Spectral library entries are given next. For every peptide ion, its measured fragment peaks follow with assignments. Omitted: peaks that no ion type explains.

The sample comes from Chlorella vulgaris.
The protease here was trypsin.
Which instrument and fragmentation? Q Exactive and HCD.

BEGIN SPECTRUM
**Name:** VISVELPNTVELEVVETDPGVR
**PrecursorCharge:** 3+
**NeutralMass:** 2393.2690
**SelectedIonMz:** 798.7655
m/z (Th) | height | ion
102.055 | 130 | immonium E
155.082 | 49 | internal PG
159.113 | 45 | internal SV-CO
169.098 | 95 | internal SV-H2O
175.119 | 87 | y1
185.165 | 269 | a2
187.108 | 51 | internal SV
201.124 | 96 | internal IS
212.103 | 68 | internal PN
213.160 | 140 | b2
215.139 | 72 | internal EL-CO
216.098 | 49 | internal NT
229.118 | 97 | internal VE
243.134 | 87 | internal EL
254.150 | 22 | internal PGV
282.181 | 89 | b3-H2O
295.140 | 74 | internal PNT-H2O
300.192 | 64 | b3
313.153 | 73 | internal PNT
316.148 | 52 | internal SVE
325.187 | 48 | internal LPN
342.204 | 39 | internal VEL
381.250 | 45 | b4-H2O
411.233 | 108 | y4-NH3
428.262 | 999 | y4
528.308 | 74 | b5
541.263 | 101 | internal PNTVE
543.287 | 56 | y5
623.377 | 22 | b6-H2O
641.384 | 60 | b6
644.333 | 128 | y6
654.342 | 70 | internal PNTVEL
773.379 | 226 | y7
872.449 | 271 | y8
953.516 | 41 | b9
971.512 | 117 | y9
1100.563 | 78 | y10
1181.623 | 57 | b11
1213.628 | 37 | y11
1342.667 | 39 | y12
END SPECTRUM
Estimated confidence: firm